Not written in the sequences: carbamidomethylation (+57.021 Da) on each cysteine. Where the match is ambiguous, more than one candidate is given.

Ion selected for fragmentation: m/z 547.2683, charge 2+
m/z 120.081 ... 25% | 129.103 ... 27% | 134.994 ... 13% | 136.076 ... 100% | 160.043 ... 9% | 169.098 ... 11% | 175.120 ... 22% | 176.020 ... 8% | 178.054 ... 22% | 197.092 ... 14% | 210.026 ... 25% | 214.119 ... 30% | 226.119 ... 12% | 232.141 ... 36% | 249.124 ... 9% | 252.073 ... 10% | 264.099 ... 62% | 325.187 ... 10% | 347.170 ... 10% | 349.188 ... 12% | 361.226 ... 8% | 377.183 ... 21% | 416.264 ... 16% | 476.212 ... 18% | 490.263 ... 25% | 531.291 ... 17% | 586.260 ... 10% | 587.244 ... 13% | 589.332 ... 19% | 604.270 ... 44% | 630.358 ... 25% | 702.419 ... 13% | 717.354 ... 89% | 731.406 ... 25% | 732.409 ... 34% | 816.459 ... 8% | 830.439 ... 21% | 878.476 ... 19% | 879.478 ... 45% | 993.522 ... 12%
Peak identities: 175.120 -> y(1), 232.141 -> y(2), 347.170 -> y(3), 476.212 -> y(4), 604.270 -> y(5), 717.354 -> y(6), 830.439 -> y(7), 264.099 -> b(2), 377.183 -> b(3), 490.263 -> b(4), 586.260 -> y(5)-H2O, 587.244 -> y(5)-NH3, 349.188 -> a(3), 136.076 -> imm(Y)
Candidate: (+43.01)-GYILQEDGR
Certainty: fairly high, 85%
Chemical formula: C46H72N14O17 | Mass error: +1.9 ppm | Matched intensity: 51% | Cleavages seen: 7 of 8 | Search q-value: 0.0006

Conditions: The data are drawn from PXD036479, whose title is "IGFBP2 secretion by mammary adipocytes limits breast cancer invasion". The sample under study is from Homo sapiens. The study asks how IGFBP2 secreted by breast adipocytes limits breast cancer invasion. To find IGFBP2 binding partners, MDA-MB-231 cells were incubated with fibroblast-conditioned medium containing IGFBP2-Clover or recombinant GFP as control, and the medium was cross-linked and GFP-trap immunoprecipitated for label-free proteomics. Experimental condition: material: conditioned medium; extract: GFP-trap immunoprecipitation after DTBP cross-linking. Peptides were produced with trypsin as the protease. The instrument in this experiment was Q Exactive HF; ions were fragmented by HCD.